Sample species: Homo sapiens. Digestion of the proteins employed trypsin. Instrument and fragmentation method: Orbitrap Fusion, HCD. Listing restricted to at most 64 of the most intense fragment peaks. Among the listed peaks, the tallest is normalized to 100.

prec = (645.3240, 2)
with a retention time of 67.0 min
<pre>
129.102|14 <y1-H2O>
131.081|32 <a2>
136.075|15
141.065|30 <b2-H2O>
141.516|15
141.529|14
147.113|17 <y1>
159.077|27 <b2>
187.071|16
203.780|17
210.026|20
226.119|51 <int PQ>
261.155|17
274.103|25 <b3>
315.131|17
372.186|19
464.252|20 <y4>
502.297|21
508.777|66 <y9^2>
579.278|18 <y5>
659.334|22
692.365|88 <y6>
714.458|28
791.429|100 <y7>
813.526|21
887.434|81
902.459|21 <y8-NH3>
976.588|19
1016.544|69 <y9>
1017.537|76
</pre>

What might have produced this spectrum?
1) GTDPQVIDMSVK: near certain, 99%

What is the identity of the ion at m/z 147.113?
At m/z 147.113 the ion is y1, which denotes the last residue (K), charge 1+.

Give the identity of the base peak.
m/z 791.429 = y7; the last 7 residues (VIDMSVK), charge 1+.